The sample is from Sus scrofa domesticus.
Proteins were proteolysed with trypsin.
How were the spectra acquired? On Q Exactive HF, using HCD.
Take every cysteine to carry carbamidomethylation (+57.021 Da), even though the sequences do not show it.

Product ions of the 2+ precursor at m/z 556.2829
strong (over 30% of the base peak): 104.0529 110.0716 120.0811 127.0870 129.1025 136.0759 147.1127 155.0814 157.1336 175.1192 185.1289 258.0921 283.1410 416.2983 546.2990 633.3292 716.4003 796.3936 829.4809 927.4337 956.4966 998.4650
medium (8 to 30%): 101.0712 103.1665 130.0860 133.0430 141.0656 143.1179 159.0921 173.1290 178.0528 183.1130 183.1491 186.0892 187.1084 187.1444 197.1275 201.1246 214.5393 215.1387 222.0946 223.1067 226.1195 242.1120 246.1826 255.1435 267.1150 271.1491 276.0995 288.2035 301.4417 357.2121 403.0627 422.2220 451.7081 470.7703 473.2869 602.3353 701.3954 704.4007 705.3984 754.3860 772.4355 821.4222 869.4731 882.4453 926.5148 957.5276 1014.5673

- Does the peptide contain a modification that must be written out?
  Modifications to report: none.

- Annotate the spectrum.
  y1 175.1192 | y2 288.2035 | y5 546.2990 | y6 633.3292 | y7 796.3936 | y8 927.4337 | y9 998.4650 | b2 185.1289 | a2 157.1336 | imm. M 104.0529 | imm. Y 136.0759

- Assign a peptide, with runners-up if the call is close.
  IAMYSGNSIR (confidence 99%)

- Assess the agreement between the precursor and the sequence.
  Against the calculated m/z of 556.2819, the error is +1.9 ppm.